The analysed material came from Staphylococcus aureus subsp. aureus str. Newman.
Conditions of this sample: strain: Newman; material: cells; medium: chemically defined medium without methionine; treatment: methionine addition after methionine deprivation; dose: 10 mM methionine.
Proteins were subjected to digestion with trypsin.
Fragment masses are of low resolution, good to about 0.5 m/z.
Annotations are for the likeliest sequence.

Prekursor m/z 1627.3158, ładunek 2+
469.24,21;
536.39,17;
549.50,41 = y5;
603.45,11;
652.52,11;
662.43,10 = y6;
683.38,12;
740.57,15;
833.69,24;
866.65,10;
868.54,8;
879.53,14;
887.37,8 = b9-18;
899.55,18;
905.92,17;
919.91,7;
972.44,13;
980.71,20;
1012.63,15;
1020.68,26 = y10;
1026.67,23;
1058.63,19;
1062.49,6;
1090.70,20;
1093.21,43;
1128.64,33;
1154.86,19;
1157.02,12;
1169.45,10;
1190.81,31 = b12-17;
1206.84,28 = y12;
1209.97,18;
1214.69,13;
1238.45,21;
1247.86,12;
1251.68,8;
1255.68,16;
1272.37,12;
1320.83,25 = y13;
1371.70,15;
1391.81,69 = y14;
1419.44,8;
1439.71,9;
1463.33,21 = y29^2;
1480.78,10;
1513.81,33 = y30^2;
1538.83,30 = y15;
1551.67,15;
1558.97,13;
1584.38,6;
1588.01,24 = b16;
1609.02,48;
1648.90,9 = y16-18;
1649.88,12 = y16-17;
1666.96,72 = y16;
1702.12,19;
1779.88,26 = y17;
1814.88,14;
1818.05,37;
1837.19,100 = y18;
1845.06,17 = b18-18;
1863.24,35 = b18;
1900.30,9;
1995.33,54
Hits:
1. VQTGDSVFAMGNPLGLQFANSVTSGIISASER 0.90
Modified residues: none
Elemental formula: C140H225N39O48S
Calculated mass: 3252.6085 Da
Backbone bonds with an ion: 12 of 31
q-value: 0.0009
Protein: Serine protease HtrA-like (NWMN_1621, A0A0H3K902)
Residues: 197-228
Taxon: Staphylococcus aureus
Residues whose order the peaks leave open: V1-Q2, G4-L14, S21-V22, T23-I26, S28-R32